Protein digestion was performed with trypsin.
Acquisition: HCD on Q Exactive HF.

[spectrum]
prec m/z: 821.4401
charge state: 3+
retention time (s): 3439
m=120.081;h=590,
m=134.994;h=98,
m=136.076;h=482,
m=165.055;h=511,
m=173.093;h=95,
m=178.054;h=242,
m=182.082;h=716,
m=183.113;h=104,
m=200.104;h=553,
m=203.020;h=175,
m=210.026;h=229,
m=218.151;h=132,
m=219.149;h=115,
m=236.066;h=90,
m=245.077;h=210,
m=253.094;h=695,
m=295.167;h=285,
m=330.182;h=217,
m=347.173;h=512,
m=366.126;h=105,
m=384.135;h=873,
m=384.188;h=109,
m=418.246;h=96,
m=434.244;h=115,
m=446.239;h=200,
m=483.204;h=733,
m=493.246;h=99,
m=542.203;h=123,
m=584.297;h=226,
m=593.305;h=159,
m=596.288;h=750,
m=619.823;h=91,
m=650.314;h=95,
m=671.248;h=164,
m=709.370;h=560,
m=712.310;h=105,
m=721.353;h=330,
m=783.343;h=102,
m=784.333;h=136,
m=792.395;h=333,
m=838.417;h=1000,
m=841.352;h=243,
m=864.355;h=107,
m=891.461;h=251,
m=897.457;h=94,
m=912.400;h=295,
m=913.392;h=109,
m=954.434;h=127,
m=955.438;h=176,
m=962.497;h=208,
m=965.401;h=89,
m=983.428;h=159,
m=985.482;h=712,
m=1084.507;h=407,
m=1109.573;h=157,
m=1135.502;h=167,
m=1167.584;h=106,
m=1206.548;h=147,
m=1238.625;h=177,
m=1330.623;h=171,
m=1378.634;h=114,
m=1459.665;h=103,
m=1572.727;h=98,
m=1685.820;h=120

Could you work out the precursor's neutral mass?
Evaluating 3 × (m/z − 1.00728) gives 2461.298 Da.

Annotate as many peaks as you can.
218.151: y2
434.244: y4
650.314: y6
721.353: y7
792.395: y8
891.461: y9
962.497: y10
1109.573: y11
1238.625: y12
200.104: b2
347.173: b3
446.239: b4
418.246: a4
120.081: immonium F

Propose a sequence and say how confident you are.
AQFVPLPVSVSVEFAVAATDCIAK
Reliability: firm

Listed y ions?
y2, y4, y6, y7, y8, y9, y10, y11 and y12.

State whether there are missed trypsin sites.
No site was missed.

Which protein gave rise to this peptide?
Alpha-2-HS-glycoprotein (AHSG, P12763, Bos taurus), residues 188 to 211.